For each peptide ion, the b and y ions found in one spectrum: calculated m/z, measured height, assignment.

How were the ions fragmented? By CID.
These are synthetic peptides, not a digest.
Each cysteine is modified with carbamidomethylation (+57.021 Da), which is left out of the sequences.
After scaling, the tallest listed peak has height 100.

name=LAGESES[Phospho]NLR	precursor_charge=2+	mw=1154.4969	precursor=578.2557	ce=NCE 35
175.119,5 = y1
185.128,8 = b2
242.150,5 = b3
288.203,2 = y2
371.193,11 = b4
393.163,4 = y6^2
402.246,5 = y3
458.225,3 = b5
486.195,21 = y8^2
521.714,28 = y9^2
569.244,100 = y4
698.287,6 = y5
754.266,1 = b7
785.319,37 = y6
914.362,2 = y7
971.383,36 = y8
981.392,2 = b9
1042.420,3 = y9
$$$$

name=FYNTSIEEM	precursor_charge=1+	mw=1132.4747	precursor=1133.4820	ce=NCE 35
408.144,3 = y3
425.182,5 = b3
521.228,3 = y4
526.230,17 = b4
608.260,5 = y5
613.262,14 = b5
709.307,50 = y6
726.346,32 = b6
823.350,17 = y7
855.388,37 = b7
984.431,100 = b8
986.414,1 = y8
$$$$

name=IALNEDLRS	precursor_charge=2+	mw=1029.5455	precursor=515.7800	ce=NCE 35
185.128,42 = b2
245.635,4 = y4^2
262.151,16 = y2
298.213,10 = b3
310.156,5 = y5^2
367.177,1 = y6^2
375.235,37 = y3
412.255,11 = b4
423.719,69 = y7^2
459.238,30 = y8^2
463.259,94 = b8^2
490.262,31 = y4
541.298,10 = b5
619.305,31 = y5
656.325,25 = b6
733.348,71 = y6
769.409,12 = b7
846.432,100 = y7
917.469,24 = y8
$$$$

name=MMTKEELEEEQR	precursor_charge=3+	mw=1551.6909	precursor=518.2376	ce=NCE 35
175.119,2 = y1
263.088,8 = b2
281.135,1 = y4^2
303.178,6 = y2
345.656,1 = y5^2
364.136,1 = b3
402.198,2 = y6^2
432.220,14 = y3
496.725,9 = b8^2
561.263,23 = y4
595.288,3 = y9^2
625.768,3 = b10^2
645.812,100 = y10^2
690.305,12 = y5
711.332,67 = y11^2
750.316,3 = b6
863.400,4 = b7
992.443,2 = b8
$$$$

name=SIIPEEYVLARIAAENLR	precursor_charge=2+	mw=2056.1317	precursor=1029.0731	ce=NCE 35
314.207,1 = b3
402.246,26 = y3
411.260,2 = b4
507.296,2 = y9^2
531.289,7 = y4
563.838,3 = y10^2
602.326,16 = y5
613.372,4 = y11^2
669.345,1 = b6
673.363,26 = y6
694.904,83 = y12^2
728.414,4 = b13^2
759.425,82 = y13^2
763.932,3 = b14^2
786.447,39 = y7
823.947,2 = y14^2
828.454,4 = b15^2
832.409,2 = b7
872.473,100 = y15^2
885.475,6 = b16^2
929.015,23 = y16^2
931.477,4 = b8
942.017,8 = b17^2
942.548,10 = y8
985.557,17 = y17^2
1013.585,22 = y9
1044.561,3 = b9
1115.598,4 = b10
1126.669,8 = y10
1225.738,3 = y11
1271.699,14 = b11
1384.783,7 = b12
1388.801,2 = y12
1455.821,13 = b13
1517.844,1 = y13
1526.858,10 = b14
1655.900,41 = b15
1743.939,7 = y15
1769.943,11 = b16
1857.023,1 = y16
1883.027,19 = b17
$$$$